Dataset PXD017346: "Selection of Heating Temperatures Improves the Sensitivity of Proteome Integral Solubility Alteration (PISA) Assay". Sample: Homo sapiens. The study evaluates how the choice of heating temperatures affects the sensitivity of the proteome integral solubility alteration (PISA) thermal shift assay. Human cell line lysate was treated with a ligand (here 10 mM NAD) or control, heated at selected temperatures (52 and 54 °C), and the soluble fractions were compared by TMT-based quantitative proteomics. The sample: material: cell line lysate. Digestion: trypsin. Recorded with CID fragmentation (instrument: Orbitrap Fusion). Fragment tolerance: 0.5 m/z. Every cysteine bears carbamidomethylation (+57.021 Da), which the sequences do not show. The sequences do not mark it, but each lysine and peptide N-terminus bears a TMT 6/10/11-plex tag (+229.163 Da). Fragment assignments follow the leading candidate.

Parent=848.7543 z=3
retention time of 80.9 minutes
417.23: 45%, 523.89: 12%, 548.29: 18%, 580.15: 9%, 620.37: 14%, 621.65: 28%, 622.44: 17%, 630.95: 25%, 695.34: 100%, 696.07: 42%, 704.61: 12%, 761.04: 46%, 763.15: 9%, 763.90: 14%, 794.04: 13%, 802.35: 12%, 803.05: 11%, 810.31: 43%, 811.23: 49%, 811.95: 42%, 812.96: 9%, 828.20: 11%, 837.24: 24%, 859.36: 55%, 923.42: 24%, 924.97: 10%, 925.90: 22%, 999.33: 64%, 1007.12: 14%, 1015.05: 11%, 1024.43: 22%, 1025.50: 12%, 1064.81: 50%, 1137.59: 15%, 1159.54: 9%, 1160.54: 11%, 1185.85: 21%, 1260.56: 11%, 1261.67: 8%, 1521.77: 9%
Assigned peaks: 417.23 (y3 +NQR), 548.29 (y4 +M), 695.34 (y5 +F), 810.31 (y6 +D), 923.42 (y7 +L), 1024.43 (y8 +T), 1137.59 (y9 +I), 523.89 (b7++), 1159.54 (b8 +L), 1260.56 (b9 +T), 630.95 (b9++), 704.61 (b10++ +F), 761.04 (b11++ +I), 811.23 (b12++ +T), 925.90 (b14++ +LD), 999.33 (b15++ +F), 1064.81 (b16++ +M), 1185.85 (b18++ +NQ), 802.35 (b12-H2O++), 1025.50 (y8 13C), 1261.67 (b9 13C)
Proposed sequence: ECPFPDALTFITLDFMNQR (0.99)
PTMs: only the fixed ones
Formula: C112[13C]4H175N26[15N]O33S2
Theoretical neutral mass: 2543.2392 Da
Error: +0.8 ppm
Explained intensity: 64%
Source protein: RNA 5'-monophosphate methyltransferase (BCDIN3D, Q7Z5W3)
Position in protein: 122-140
Organism: Homo sapiens
Residues whose order the peaks leave open: E1-A7, N17-Q18